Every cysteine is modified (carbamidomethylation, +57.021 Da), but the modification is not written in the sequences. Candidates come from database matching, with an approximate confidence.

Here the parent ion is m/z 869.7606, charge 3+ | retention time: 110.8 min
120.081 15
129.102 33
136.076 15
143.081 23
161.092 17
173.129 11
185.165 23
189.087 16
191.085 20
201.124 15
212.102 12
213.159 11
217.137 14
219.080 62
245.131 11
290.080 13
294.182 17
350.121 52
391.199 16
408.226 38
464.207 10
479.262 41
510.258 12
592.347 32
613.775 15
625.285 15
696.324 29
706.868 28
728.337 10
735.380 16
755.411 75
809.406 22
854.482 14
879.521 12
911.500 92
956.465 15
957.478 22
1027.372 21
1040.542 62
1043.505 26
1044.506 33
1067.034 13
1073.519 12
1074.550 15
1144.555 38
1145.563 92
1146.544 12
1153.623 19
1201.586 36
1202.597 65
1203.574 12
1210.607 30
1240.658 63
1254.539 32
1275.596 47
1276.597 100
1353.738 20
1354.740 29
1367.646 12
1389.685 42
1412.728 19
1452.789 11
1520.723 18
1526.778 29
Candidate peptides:
1) TSTGECEFDKVLSLEGVYLANFK - 0.99
Modified residues: only the fixed ones
Elemental formula: C116H179N27O39S
Precursor error: +1.0 ppm
Bond coverage: 13 of 22
Neutral mass: 2606.260 Da
Residues the ladder does not order: T1-S2, T3-D9, K10-V11, F22-K23
Peak assignments: 120.081 F immonium | 129.102 y1-H2O | 136.076 Y immonium | 161.092 a2 | 189.087 b2 | 294.182 y2 | 391.199 y3-NH3 | 408.226 y3 | 479.262 y4 | 592.347 y5 | 755.411 y6 | 854.482 y7 | 911.500 y8 | 1027.372 b9 | 1040.542 y9 | 1153.623 y10 | 1201.586 y21-NH3++ | 1240.658 y11 | 1254.539 b11 | 1353.738 y12 | 1354.740 y12 M+1
Apparently also in the isolation window: SMMIMTSFIADTFDK (2+, m/z 869.40): 219.080 b2 | 350.121 b3 | 510.258 y4 | 625.285 y5 | 696.324 y6 | 809.406 y7 | 1043.505 y9 | 1144.555 y10 | 1275.596 y11

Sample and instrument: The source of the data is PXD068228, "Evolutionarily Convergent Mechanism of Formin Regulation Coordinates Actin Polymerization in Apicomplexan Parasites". Species of origin: Toxoplasma gondii ME49. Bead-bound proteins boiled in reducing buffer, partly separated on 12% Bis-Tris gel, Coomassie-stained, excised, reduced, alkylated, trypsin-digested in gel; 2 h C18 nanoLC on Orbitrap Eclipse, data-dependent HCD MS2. Sample conditions: strain: ME49; extract: in-gel tryptic digest. Digest: trypsin. The experiment used Orbitrap Eclipse as its mass spectrometer.